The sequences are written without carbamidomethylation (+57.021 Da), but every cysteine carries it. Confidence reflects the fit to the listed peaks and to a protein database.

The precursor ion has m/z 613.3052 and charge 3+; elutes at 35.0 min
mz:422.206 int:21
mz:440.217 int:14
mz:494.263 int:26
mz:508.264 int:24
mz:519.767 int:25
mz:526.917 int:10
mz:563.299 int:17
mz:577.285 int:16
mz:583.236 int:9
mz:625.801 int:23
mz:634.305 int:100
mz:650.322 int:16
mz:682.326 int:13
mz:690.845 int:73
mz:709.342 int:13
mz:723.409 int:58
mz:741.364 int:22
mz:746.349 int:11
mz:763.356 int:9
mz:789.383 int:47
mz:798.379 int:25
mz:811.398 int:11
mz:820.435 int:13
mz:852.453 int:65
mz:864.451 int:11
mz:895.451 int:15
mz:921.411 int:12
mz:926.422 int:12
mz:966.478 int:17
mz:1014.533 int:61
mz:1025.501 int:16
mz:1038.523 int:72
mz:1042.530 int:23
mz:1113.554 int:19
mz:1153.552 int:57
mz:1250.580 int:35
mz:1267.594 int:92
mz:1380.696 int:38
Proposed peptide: EINTLNDWETKFEAK
Reliability: confident
Modified residues: none; Calculated mass: 1836.8894 Da; Precursor mass error: +2.4 ppm; Intensity explained: 69%; Cleavages seen: 10 of 14; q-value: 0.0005; Taxon: Arabidopsis thaliana; Precursor neutral mass: 1836.894 Da; Stretches of unproven order: E1-I2, T10-K11, E13-K15
Fragment ions: 494.263 (y4); 723.409 (y6); 852.453 (y7); 1038.523 (y8); 519.767 (y8 2+); 1153.552 (y9); 577.285 (y9 2+); 1267.594 (y10); 634.305 (y10 2+); 1380.696 (y11); 690.845 (y11 2+); 741.364 (y12 2+); 798.379 (y13 2+); 746.349 (b12 2+); 1250.580 (y10-NH3); 682.326 (y11-NH3 2+); 789.383 (y13-H2O 2+); 440.217 (b4-H2O)

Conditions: In terms of species, the sample is from Arabidopsis thaliana. Sample details: strain: Col-0; time: 2.5 weeks growth; medium: soil, 16 hour photoperiod. Proteolysis was carried out with trypsin. The instrument was Q Exactive.